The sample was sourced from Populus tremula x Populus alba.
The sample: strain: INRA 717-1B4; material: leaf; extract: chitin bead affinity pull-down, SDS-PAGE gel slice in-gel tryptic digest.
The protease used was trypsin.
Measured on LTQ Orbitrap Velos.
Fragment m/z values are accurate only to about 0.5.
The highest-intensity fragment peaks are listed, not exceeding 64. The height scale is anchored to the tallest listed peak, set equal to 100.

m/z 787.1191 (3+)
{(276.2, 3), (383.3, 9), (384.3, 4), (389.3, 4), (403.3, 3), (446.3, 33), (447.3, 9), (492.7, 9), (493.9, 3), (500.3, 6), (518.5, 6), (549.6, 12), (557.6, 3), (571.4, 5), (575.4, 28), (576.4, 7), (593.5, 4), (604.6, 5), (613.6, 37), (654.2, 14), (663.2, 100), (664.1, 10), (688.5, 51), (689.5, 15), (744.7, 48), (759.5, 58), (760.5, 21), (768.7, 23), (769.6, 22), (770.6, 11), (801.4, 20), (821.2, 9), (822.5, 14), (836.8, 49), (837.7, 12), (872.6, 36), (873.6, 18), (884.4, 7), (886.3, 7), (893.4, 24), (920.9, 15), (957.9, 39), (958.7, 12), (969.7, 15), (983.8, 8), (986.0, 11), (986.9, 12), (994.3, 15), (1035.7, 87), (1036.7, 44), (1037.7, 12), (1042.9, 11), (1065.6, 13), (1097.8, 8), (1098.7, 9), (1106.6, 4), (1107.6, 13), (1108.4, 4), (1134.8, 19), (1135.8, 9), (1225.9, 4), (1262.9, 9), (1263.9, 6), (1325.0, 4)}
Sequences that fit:
- ILRPIGATFQQVYIAIEGLEK, probability 99%
Modified residues: none
Molecular formula: C110H179N27O30
Calculated mass: 2358.3311 Da
Precursor mass error: +1.8 ppm
Matched intensity: 77%
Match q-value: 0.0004
Precursor neutral mass: 2358.335 Da
Order taken from the database: I1-R3, P4-I5, G6-T8, E20-K21
Identified fragments:
y2+ 276.2
y3+ 389.3
y4+ 446.3
y5+ 575.4
y6+ 688.5
y7+ 759.5
y8+ 872.6
y9+ 1035.7
y9++ 518.5
y10+ 1134.8
y11+ 1262.9
b3+ 383.3
b5+ 593.5
b8+ 822.5
b9+ 969.7
b10+ 1097.8
b10++ 549.6
b11+ 1225.9
b11++ 613.6
b12+ 1325.0
b12++ 663.2
b13++ 744.7
b14++ 801.4
b15++ 836.8
b16++ 893.4
b17++ 957.9
b18++ 986.0
b19++ 1042.9
b11-H2O++ 604.6
b12-H2O++ 654.2
y4+ isotope 447.3
y6+ isotope 689.5
y7+ isotope 760.5
y8+ isotope 873.6
y9+ isotope 1036.7
y10+ isotope 1135.8
y11+ isotope 1263.9